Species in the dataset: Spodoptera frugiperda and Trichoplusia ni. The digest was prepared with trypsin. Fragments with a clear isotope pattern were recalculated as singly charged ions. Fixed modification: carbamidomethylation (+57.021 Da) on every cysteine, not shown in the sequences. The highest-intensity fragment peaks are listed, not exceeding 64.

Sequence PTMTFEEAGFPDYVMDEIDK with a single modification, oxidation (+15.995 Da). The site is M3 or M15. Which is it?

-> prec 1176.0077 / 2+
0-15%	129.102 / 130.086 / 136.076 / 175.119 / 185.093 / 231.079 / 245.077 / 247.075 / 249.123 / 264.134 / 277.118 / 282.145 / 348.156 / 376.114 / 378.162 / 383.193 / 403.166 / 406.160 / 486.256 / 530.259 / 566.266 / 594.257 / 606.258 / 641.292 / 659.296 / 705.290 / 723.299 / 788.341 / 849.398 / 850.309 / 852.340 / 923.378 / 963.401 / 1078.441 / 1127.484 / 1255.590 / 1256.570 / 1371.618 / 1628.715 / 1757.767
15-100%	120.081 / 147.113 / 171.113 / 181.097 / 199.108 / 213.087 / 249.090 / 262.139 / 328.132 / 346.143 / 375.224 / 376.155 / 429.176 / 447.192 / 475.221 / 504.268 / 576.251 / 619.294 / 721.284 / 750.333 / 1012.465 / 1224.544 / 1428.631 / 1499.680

The site is M3, and the peptide is written PTM(+15.99)TFEEAGFPDYVMDEIDK. Looking at y6 at 750.333, b11 at 1224.544 and y12 at 1428.631, the match is with M3, not with M15.

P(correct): 99%
Ion assignments: immonium F = 120.081; y1-18 = 129.102; y1-17 = 130.086; immonium Y = 136.076; y1 = 147.113; a2 = 171.113; b2-18 = 181.097; internal PD-28 = 185.093; b2 = 199.108; internal PD = 213.087; internal TM(+15.99)-18 = 231.079; internal DE = 245.077; internal MD = 247.075; internal TM(+15.99) = 249.090; internal TF = 249.123; y2 = 262.139; internal FE = 277.118; b3-64 = 282.145; b3-18 = 328.132; b3 = 346.143; y3 = 375.224; b4-64 = 383.193; internal FEE = 406.160; b4-18 = 429.176; b4 = 447.192; internal PDYV = 475.221; y4-18 = 486.256; y4 = 504.268; b5-64 = 530.259; a5 = 566.266; b5-18 = 576.251; b5 = 594.257; internal PDYVM = 606.258; y5 = 619.294; b6-18 = 705.290; internal PDYVMD = 721.284; b6 = 723.299; y6 = 750.333; b7-64 = 788.341; y7 = 849.398; b7 = 852.340; b8 = 923.378; y8 = 1012.465; b10 = 1127.484; b11 = 1224.544; y11 = 1371.618; y12 = 1428.631; y13 = 1499.680; y14 = 1628.715; y15 = 1757.767